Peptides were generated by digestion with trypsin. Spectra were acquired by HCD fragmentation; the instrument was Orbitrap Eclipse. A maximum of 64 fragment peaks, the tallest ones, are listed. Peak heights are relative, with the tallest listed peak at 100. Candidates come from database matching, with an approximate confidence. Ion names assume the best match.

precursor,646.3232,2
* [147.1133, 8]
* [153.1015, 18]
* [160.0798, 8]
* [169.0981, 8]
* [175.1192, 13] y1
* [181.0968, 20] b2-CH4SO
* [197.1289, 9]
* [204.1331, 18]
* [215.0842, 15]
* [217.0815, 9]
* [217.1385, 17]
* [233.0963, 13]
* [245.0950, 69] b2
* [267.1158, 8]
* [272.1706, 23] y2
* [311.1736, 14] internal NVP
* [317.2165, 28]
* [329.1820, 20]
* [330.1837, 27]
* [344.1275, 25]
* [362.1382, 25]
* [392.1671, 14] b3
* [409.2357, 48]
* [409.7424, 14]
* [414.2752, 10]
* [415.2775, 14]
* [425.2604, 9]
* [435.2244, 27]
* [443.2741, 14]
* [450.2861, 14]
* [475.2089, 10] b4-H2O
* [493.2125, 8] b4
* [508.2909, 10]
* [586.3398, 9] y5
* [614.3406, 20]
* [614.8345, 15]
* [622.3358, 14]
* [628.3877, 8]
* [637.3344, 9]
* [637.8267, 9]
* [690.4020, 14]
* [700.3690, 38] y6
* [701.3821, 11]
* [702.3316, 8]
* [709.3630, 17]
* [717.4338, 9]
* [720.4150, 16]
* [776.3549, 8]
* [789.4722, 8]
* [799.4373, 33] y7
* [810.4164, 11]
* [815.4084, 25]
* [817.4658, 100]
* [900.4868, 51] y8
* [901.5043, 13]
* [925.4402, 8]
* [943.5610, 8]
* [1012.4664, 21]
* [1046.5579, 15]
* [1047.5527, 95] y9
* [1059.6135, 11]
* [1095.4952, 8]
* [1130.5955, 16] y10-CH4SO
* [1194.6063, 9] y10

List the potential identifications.
1. PM[Oxidation]FTVNTNVPR, confident
Probable co-eluting peptide: TDLEKDIISDTSGDFRK (3+), giving y1 147.11, b2 217.08, b6 702.33, y6 709.36, b7 815.41, y8 925.44, y9 1012.47